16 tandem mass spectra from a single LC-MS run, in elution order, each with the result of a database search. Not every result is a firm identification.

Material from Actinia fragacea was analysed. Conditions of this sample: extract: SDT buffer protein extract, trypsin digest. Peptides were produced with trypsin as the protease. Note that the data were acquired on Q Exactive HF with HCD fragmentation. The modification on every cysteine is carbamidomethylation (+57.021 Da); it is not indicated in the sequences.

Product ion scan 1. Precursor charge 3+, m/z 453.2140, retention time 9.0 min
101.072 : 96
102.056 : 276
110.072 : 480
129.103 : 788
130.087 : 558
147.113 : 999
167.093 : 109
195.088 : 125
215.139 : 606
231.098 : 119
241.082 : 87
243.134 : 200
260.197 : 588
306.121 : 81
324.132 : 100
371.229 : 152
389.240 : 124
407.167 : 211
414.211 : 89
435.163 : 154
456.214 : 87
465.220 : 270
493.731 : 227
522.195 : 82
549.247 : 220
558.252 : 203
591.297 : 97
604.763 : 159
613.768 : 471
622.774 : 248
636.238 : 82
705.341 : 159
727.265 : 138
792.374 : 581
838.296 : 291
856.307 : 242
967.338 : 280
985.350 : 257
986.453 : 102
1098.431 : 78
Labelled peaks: 147.113 [y1 +K], 260.197 [y2 +I], 389.240 [y3 +E], 591.297 [y5 +SD], 705.341 [y6 +N], 792.374 [y7 +S], 465.220 [y8++ +H], 986.453 [y9 +G], 493.731 [y9++], 558.252 [y10++ +E], 622.774 [y11++ +E], 243.134 [b2 +IE], 1098.431 [b10], 129.103 [y1-H2O], 130.087 [y1-NH3], 371.229 [y3-H2O], 456.214 [y8-H2O++], 549.247 [y10-H2O++], 613.768 [y11-H2O++], 215.139 [a2], 167.093 [internal-GH-CO], 195.088 [internal-GH], 306.121 [internal-EGH-H2O], 324.132 [internal-EGH], 102.056 [imm(E)], 110.072 [imm(H)]
Leading candidate: IEEGHSNSDEIK
Certainty: 99%
Protein: Spectrin alpha chain, non-erythrocytic 1-like (LOC116308157, A0A6P8J9G7)

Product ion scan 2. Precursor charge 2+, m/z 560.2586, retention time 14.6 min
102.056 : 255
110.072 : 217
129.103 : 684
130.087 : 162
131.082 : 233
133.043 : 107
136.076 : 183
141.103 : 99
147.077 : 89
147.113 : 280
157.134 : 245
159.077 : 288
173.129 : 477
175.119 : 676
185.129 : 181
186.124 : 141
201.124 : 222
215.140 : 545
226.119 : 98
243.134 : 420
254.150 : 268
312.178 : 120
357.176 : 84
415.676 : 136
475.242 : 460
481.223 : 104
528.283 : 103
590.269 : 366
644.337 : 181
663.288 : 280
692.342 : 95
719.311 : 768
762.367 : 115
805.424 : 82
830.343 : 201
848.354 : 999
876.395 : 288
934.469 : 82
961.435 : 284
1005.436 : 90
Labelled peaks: 175.119 [y1 +R], 312.178 [y2 +H], 475.242 [y3 +Y], 590.269 [y4 +D], 719.311 [y5 +E], 848.354 [y6 +E], 961.435 [y7 +L], 481.223 [y7++], 159.077 [b2 +AS], 830.343 [y6-H2O], 415.676 [y6-H2O++], 254.150 [b3-H2O], 131.082 [a2], 173.129 [internal-SL-CO], 201.124 [internal-SL], 215.140 [internal-LE-CO], 243.134 [internal-LE], 102.056 [imm(E)], 110.072 [imm(H)], 136.076 [imm(Y)]
Leading candidate: ASLEEDYHR
Certainty: 99%
Protein: Major antigen-like (LOC116302485, A0A6P8ILG1)

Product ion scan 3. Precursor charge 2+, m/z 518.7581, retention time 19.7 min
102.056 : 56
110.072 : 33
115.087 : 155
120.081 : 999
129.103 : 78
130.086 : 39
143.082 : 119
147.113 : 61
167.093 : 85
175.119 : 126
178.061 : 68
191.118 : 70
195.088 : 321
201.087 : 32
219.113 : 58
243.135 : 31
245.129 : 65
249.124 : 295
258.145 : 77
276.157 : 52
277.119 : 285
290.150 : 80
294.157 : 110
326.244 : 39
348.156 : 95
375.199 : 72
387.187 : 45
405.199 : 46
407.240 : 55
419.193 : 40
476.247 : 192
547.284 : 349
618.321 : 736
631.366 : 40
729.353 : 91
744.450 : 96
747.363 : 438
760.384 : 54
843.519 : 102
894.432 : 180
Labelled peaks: 175.119 [y1 +R], 476.247 [y4 +SAE(+14.02)], 547.284 [y5 +A], 618.321 [y6 +A], 747.363 [y7 +E], 894.432 [y8 +F], 143.082 [b2 +AA], 290.150 [b3 +F], 419.193 [b4 +E], 729.353 [y7-H2O], 115.087 [a2], 191.118 [internal-AF-CO], 201.087 [internal-EA], 219.113 [internal-AF], 249.124 [internal-FE-CO], 277.119 [internal-FE], 348.156 [internal-AFE], 102.056 [imm(E)], 120.081 [imm(F)]
Leading candidate: AAFEAASAE(+14.02)R
Certainty: 65%

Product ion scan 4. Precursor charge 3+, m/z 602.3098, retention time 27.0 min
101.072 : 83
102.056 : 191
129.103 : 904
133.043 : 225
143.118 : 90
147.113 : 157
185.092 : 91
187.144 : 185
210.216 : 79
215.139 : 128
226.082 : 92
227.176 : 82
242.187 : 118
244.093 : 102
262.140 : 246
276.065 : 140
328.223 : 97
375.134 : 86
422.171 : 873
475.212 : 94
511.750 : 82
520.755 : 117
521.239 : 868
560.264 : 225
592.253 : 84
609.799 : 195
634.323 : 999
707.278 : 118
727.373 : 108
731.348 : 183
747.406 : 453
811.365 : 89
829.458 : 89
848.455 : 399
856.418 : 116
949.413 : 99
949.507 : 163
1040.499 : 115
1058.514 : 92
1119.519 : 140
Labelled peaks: none
Leading candidate: not identified

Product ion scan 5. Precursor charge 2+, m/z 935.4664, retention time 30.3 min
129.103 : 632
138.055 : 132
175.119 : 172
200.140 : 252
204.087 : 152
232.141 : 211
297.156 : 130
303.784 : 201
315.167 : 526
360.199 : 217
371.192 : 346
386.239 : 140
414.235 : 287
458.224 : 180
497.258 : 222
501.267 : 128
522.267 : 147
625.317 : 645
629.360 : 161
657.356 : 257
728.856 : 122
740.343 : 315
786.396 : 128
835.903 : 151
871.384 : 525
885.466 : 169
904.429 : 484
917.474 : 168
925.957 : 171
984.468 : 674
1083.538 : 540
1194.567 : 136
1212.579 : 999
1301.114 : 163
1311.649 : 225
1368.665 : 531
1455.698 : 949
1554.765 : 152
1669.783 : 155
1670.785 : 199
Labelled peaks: 175.119 [y1 +R], 232.141 [y2 +G], 360.199 [y3 +Q], 497.258 [y4 +H], 625.317 [y5 +Q], 740.343 [y6 +D], 871.384 [y7 +M], 984.468 [y8 +L], 1083.538 [y9 +V], 1212.579 [y10 +E], 1311.649 [y11 +V], 1368.665 [y12 +G], 1455.698 [y13 +S], 1554.765 [y14 +V], 1669.783 [y15 +D], 200.140 [b2 +AK], 315.167 [b3 +D], 414.235 [b4 +V], 501.267 [b5 +S], 657.356 [b7 +GV], 786.396 [b8 +E], 885.466 [b9 +V], 1194.567 [y10-H2O], 297.156 [b3-H2O], 386.239 [a4], 629.360 [a7], 925.957 [precursor-H2O++], 1670.785 [y15 isotope]
Leading candidate: AKDVSGVEVLMDQHQGR as its M+1 isotope
Certainty: 90%
Protein: Spectrin beta chain (LOC116290061, A0A6P8HCV3)

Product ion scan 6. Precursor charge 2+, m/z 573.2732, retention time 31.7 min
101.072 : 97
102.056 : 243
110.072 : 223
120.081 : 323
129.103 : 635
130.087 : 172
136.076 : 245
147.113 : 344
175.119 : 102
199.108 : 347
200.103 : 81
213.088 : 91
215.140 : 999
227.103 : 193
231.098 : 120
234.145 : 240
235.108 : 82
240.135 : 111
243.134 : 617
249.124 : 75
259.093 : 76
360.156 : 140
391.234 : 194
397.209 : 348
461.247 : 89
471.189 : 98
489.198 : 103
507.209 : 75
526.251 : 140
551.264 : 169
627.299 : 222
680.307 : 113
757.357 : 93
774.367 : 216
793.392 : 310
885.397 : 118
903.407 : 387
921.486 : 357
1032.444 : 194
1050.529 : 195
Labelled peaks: 147.113 [y1 +K], 234.145 [y2 +S], 397.209 [y3 +Y], 526.251 [y4 +E], 627.299 [y5 +T], 774.367 [y6 +F], 903.407 [y7 +E], 1032.444 [y8 +E], 243.134 [b2 +LE], 129.103 [y1-H2O], 130.087 [y1-NH3], 885.397 [y7-H2O], 215.140 [a2], 213.088 [internal-TE-H2O], 231.098 [internal-TE], 249.124 [internal-FT], 259.093 [internal-EE], 507.209 [internal-EEFT], 102.056 [imm(E)], 120.081 [imm(F)], 136.076 [imm(Y)]
Leading candidate: LEEFTEYSK
Certainty: 99%
Protein: Eukaryotic translation initiation factor 3 subunit J (LOC116301515, A0A6P8IIF1)

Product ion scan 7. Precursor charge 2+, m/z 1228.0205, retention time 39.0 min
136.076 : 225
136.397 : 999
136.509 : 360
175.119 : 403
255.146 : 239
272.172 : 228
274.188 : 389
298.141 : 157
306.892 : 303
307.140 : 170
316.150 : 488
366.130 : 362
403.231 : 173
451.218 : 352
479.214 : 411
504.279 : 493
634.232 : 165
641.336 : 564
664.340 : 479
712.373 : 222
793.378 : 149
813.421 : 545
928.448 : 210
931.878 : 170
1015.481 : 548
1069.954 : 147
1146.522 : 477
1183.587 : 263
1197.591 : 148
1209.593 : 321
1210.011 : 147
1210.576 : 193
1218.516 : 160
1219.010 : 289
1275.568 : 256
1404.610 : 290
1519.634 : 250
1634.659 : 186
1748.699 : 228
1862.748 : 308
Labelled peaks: none
Leading candidate: no confident match

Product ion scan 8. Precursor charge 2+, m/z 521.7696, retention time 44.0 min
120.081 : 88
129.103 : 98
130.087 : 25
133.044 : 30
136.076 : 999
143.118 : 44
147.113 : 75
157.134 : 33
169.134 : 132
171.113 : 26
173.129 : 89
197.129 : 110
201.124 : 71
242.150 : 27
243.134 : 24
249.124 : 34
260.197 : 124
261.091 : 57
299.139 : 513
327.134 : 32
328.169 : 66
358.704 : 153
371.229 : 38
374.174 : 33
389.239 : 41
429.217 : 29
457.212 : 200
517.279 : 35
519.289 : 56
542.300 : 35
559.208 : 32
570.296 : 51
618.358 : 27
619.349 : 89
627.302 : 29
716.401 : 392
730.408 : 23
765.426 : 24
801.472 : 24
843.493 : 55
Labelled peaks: 519.289 [y5], 618.358 [y6 +V], 765.426 [y7 +F], 249.124 [a2], 120.081 [imm(F)]
Leading candidate: EFFVGVSTR as its M+1 isotope
Certainty: 40%
Alternatives: YNFRSIDK (prob. 15%)

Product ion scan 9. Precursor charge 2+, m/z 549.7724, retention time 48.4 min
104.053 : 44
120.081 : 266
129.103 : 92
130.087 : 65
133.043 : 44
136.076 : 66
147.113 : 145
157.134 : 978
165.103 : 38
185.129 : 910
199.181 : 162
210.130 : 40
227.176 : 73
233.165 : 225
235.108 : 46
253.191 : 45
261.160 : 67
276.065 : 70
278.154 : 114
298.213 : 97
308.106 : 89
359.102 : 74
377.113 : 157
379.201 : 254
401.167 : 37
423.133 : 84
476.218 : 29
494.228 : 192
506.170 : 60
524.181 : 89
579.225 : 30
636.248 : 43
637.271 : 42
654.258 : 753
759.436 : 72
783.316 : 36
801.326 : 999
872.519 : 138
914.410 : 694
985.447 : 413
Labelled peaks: 147.113 [y1 +K], 278.154 [y2 +M], 379.201 [y3 +T], 494.228 [y4 +D], 654.258 [y5 +C], 801.326 [y6 +F], 401.167 [y6++], 914.410 [y7 +L], 985.447 [y8 +A], 185.129 [b2 +LA], 298.213 [b3 +L], 129.103 [y1-H2O], 130.087 [y1-NH3], 476.218 [y4-H2O], 636.248 [y5-H2O], 783.316 [y6-H2O], 157.134 [a2], 233.165 [internal-LF-CO], 261.160 [internal-LF], 276.065 [internal-CD], 308.106 [internal-FC], 359.102 [internal-CDT-H2O], 377.113 [internal-CDT], 423.133 [internal-FCD], 524.181 [internal-FCDT], 104.053 [imm(M)], 120.081 [imm(F)], 133.043 [imm(C(cam))]
Leading candidate: LALFCDTMK
Certainty: 99%
Protein: Failed axon connections homolog (LOC116292858, A0A6P8HM51)

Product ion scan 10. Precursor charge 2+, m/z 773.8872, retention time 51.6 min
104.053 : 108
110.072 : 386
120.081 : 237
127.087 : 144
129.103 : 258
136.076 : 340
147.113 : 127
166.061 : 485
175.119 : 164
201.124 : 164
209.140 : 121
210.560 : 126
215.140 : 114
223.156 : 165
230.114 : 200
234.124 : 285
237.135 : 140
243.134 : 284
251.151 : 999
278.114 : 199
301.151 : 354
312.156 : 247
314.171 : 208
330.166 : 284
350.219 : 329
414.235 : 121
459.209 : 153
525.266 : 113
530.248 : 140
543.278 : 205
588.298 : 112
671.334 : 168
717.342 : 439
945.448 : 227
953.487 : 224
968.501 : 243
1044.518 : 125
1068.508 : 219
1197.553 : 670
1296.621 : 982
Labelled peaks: 175.119 [y1 +R], 953.487 [y7], 1068.508 [y8 +D], 1197.553 [y9 +E], 1296.621 [y10 +V], 717.342 [y11++ +H], 251.151 [b2 +IH], 350.219 [b3 +V], 223.156 [a2], 209.140 [internal-HV-CO], 215.140 [internal-IE-CO], 237.135 [internal-HV], 243.134 [internal-IE], 110.072 [imm(H)], 120.081 [imm(F)]
Leading candidate: IHVEDNFIEQFR
Certainty: 99%
Protein: Calbindin-32-like isoform X1 (LOC116306424, A0A6P8J2P9)

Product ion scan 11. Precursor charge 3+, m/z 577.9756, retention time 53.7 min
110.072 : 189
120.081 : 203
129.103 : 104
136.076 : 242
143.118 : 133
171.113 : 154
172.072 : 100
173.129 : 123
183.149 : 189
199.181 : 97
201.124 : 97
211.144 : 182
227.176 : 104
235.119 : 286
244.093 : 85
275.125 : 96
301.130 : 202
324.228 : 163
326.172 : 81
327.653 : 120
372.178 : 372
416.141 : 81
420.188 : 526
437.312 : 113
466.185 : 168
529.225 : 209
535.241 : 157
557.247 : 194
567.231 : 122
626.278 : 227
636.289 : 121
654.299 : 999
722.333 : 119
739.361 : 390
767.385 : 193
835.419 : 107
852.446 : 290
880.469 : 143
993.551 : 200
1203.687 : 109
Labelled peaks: 420.188 [y3 +HYT], 557.247 [y4 +H], 654.299 [y5 +P], 327.653 [y5++], 767.385 [y6 +I], 880.469 [y7 +L], 993.551 [y8 +L], 1203.687 [y10 +PI], 171.113 [b2 +IG], 529.225 [b5 +NED], 626.278 [b6 +P], 739.361 [b7 +I], 852.446 [b8 +L], 636.289 [y5-H2O], 722.333 [b7-NH3], 835.419 [b8-NH3], 143.118 [a2], 172.072 [internal-GN], 183.149 [internal-PI-CO], 199.181 [internal-IL-CO], 211.144 [internal-PI], 227.176 [internal-IL], 235.119 [internal-PH], 244.093 [internal-NE], 275.125 [internal-HH], 301.130 [internal-HY], 324.228 [internal-PIL], 326.172 [internal-DPI], 372.178 [internal-PHH], 416.141 [internal-GNED], 437.312 [internal-PILL], 535.241 [internal-PHHY], 110.072 [imm(H)], 136.076 [imm(Y)]
Leading candidate: IGNEDPILLIPHHYT
Certainty: 99%
Protein: heme oxygenase (biliverdin-producing) (LOC116298139, A0A6P8I4I4)

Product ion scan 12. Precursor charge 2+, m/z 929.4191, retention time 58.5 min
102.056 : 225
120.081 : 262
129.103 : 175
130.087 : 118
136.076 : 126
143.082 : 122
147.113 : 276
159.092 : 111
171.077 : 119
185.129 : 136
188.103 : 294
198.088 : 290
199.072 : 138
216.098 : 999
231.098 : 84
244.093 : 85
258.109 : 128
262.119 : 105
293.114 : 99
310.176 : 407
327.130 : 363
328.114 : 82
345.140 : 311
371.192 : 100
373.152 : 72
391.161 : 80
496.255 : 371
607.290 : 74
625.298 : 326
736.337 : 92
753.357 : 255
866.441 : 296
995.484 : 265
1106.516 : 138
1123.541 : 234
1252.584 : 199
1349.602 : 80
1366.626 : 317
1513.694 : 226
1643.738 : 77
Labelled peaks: 147.113 [y1 +K], 310.176 [y2 +Y], 496.255 [y3 +W], 625.298 [y4 +E], 753.357 [y5 +Q], 866.441 [y6 +L], 995.484 [y7 +E], 1123.541 [y8 +Q], 1252.584 [y9 +E], 1366.626 [y10 +N], 1513.694 [y11 +F], 216.098 [b2 +NT], 345.140 [b3 +E], 129.103 [y1-H2O], 130.087 [y1-NH3], 607.290 [y4-H2O], 736.337 [y5-NH3], 1106.516 [y8-NH3], 1349.602 [y10-NH3], 198.088 [b2-H2O], 199.072 [b2-NH3], 327.130 [b3-H2O], 328.114 [b3-NH3], 188.103 [a2], 231.098 [internal-TE], 244.093 [internal-NE], 258.109 [internal-EQ], 262.119 [internal-FN], 371.192 [internal-QEL], 373.152 [internal-EFN-H2O], 391.161 [internal-EFN], 102.056 [imm(E)], 120.081 [imm(F)], 136.076 [imm(Y)], 159.092 [imm(W)]
Leading candidate: NTEFNEQELQEWYK
Certainty: 99%
Protein: Neurocalcin homolog isoform X2 (LOC116305731, A0A6P8J169)

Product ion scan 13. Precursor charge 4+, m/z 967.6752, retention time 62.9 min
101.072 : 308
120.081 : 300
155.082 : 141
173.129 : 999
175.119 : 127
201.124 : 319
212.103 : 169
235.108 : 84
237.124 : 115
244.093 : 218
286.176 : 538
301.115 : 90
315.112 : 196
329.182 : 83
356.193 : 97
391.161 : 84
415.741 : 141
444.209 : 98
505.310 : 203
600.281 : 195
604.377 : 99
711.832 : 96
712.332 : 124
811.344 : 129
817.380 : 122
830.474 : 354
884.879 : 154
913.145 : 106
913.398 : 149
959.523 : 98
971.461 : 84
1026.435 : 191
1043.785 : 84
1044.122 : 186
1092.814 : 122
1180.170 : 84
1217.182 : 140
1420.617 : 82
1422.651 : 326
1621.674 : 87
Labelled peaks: 175.119 [y1 +R], 505.310 [y4 +TTK], 604.377 [y5 +V], 830.474 [y7 +PE], 415.741 [y7++], 959.523 [y8 +E], 1621.674 [y14], 811.344 [y14++], 884.879 [y15++ +F], 1043.785 [y28+++], 1092.814 [y29+++ +F], 1180.170 [y31+++ +DF], 201.124 [b2 +SL], 329.182 [b3 +Q], 444.209 [b4 +D], 173.129 [a2], 235.108 [internal-FS], 244.093 [internal-QD], 391.161 [internal-QDF], 101.072 [imm(Q)], 120.081 [imm(F)], 1044.122 [y28+++ isotope]
Leading candidate: SLQDFFSSDTPKEESTGLEFSDDDDDEPEVTTKR as its M+1 isotope
Certainty: 90%
Protein: Major antigen-like (LOC116302485, A0A6P8ILG1)

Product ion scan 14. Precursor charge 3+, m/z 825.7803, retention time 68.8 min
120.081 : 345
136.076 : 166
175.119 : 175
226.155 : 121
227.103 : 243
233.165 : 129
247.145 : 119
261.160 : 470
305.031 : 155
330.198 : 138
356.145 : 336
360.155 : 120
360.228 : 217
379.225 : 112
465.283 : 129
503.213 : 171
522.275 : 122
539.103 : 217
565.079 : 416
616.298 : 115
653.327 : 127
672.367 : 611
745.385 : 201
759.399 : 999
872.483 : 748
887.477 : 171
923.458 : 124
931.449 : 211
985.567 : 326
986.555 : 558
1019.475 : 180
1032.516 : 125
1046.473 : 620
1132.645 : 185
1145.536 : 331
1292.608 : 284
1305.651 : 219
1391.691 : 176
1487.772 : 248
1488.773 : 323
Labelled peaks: 175.119 [y1 +R], 672.367 [y6], 759.399 [y7 +S], 872.483 [y8 +I], 985.567 [y9 +L], 1132.645 [y10 +F], 1487.772 [y13 +PEE], 465.283 [b5], 330.198 [b7++ +PP], 887.477 [b9 +PM], 986.555 [b10 +V], 226.155 [internal-PK], 227.103 [internal-PE], 233.165 [internal-FL-CO], 261.160 [internal-FL], 356.145 [internal-PEE], 503.213 [internal-PEEF], 522.275 [internal-PPPMV], 616.298 [internal-PEEFL], 120.081 [imm(F)], 1488.773 [y13 isotope]
Leading candidate: APKPAPPPMVPEEFLISPITGER as its M+2 isotope
Certainty: 90%
Protein: Splicing factor 3A subunit 1 (LOC116294800, A0A6P8HPL6)

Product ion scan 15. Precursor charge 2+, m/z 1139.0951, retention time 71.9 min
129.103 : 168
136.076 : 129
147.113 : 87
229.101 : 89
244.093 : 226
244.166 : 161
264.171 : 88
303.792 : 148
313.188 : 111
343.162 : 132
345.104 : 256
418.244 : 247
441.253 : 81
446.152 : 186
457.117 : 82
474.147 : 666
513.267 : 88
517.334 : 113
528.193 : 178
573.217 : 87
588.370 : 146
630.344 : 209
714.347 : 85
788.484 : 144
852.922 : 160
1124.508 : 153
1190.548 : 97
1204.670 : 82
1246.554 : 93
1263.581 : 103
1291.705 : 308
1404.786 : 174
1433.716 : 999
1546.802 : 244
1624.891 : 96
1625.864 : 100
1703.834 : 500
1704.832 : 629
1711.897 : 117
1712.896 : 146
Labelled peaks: 147.113 [y1 +K], 517.334 [y5], 588.370 [y6 +A], 788.484 [y8 +TV], 1204.670 [y12], 1291.705 [y13 +S], 1404.786 [y14 +L], 1624.891 [y16 +GY], 1711.897 [y17 +S], 129.103 [y1-H2O], 136.076 [imm(Y)], 1712.896 [y17 isotope]
Leading candidate: YGSGSLSGYLSTDTVTVASLAVK as its M+1 isotope
Certainty: 90%
Protein: Lysosomal aspartic protease-like (LOC116286470, A0A6P8H8V3)

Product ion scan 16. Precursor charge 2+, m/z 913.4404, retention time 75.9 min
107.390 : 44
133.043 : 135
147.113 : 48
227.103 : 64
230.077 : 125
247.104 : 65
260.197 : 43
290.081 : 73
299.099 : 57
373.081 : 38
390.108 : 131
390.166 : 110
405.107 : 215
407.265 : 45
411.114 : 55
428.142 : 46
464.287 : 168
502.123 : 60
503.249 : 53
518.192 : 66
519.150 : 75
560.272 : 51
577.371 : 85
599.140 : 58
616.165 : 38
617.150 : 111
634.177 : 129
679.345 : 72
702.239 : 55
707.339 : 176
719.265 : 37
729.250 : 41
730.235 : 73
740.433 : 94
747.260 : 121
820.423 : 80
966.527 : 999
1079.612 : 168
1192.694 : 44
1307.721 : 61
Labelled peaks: 147.113 [y1 +K], 260.197 [y2 +I], 407.265 [y3 +F], 464.287 [y4 +G], 577.371 [y5 +L], 740.433 [y6 +Y], 966.527 [y8 +PE], 1079.612 [y9 +I], 1192.694 [y10 +L], 1307.721 [y11 +D], 230.077 [b2 +DN], 390.108 [b3 +C], 519.150 [b4 +E], 634.177 [b5 +D], 747.260 [b6 +L], 373.081 [b3-NH3], 502.123 [b4-NH3], 616.165 [b5-H2O], 617.150 [b5-NH3], 729.250 [b6-H2O], 730.235 [b6-NH3], 719.265 [a6], 227.103 [internal-PE], 290.081 [internal-CE], 390.166 [internal-PEY], 405.107 [internal-CED], 503.249 [internal-IPEY], 518.192 [internal-CEDL], 560.272 [internal-PEYLG], 707.339 [internal-PEYLGF], 133.043 [imm(C(cam))]
Leading candidate: DNCEDLIPEYLGFIK
Certainty: 99%
Protein: Heat shock protein HSP 90-alpha-like (LOC116301725, A0A6P8IJR4)